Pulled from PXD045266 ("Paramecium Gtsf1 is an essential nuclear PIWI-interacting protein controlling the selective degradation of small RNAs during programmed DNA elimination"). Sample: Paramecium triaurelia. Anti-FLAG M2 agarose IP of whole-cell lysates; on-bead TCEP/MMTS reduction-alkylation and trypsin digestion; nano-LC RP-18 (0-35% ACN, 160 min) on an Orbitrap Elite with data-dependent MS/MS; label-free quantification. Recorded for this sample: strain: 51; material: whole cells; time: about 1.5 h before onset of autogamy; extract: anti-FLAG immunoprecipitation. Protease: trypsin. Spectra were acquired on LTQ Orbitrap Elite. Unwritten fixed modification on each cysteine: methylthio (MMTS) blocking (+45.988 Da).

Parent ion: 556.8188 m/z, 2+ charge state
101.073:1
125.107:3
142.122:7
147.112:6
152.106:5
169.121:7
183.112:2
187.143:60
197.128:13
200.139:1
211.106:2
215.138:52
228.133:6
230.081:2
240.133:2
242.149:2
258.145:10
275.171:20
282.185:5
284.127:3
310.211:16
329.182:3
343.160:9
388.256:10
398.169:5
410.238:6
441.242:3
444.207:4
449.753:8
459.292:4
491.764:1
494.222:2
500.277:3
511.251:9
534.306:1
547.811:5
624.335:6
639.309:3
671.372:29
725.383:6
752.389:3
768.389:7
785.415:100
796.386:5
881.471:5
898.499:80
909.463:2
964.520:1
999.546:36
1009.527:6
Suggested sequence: LTINDPAIQK
Certainty: very strong, 99%
Modified residues: none; Molecular formula: C49H85N13O16; Monoisotopic mass: 1111.6237 Da; Mass error: -0.6 ppm; Explained intensity: 87%; Bonds covered: 8 of 9; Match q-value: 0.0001; Order not shown by the fragments: D5-P6
Identified fragments:
785.415: y7
898.499: y8
187.143: a2
215.138: b2
999.546: y9
671.372: y6
275.171: y2
310.211: b3-H2O
197.128: b2-H2O
258.145: y2-NH3
388.256: y3
343.160: int(IND)
449.753: y8²⁺
768.389: y7-NH3
410.238: int(PAIQ)
228.133: int(IN)
147.112: y1
725.383: b7
398.169: int(NDPA)
881.471: y8-NH3
547.811: parent-H2O²⁺
444.207: int(TIND)
459.292: y4
500.277: y9²⁺
441.242: y8-NH3²⁺
329.182: int(TIN)
284.127: int(DPA)
242.149: int(IQ)
491.764: y9-NH3²⁺
200.139: int(IN-CO)